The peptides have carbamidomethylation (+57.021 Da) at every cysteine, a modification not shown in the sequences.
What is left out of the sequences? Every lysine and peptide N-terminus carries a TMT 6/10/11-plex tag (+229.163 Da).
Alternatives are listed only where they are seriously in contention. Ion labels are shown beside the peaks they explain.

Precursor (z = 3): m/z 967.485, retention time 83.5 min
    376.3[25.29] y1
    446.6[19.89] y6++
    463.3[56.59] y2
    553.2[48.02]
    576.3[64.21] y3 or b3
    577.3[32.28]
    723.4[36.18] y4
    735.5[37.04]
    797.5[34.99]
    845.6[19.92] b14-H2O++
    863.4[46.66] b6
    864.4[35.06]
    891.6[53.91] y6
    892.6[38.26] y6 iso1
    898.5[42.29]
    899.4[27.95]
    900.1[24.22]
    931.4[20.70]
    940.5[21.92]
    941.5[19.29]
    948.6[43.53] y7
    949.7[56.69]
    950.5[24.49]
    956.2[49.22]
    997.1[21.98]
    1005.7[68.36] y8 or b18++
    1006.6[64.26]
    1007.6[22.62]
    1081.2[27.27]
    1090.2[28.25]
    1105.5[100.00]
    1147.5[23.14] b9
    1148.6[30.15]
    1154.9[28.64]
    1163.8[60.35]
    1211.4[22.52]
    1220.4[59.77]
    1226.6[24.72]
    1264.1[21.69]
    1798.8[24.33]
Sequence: AM[Oxidation]QGTEVGQTDQTDSTGGPAFLSK
Confidence in the match: probable, 90%
Modified residues: oxidation on M2 | Chemical formula: C116[13C]8H200N30[15N]2O45S | Explained intensity: 33% | Backbone bonds with an ion: 7 of 23 | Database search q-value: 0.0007 | Protein's organism: Homo sapiens | Residues whose order the peaks leave open: A1-E6, V7-Q9, T10-G17, P19-A20, F21-L22

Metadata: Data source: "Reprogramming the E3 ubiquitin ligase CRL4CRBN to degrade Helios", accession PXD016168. Biological source: Homo sapiens. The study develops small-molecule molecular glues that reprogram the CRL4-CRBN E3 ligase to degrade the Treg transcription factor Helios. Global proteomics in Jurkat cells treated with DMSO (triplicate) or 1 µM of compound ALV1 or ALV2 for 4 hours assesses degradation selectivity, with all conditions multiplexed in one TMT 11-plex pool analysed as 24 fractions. The sample: run type: fraction series; strain: Jurkat; material: cells; health: T-cell acute lymphoblastic leukemia cell line; time: 4 hours; tmt channels: vehicle (DMSO) x3, ALV1 1 µM, ALV2 1 µM; fraction: 4. Cleavage enzyme: trypsin. Mass spectrometer Orbitrap Fusion Lumos, fragmentation CID. Fragment tolerance: 0.5 m/z.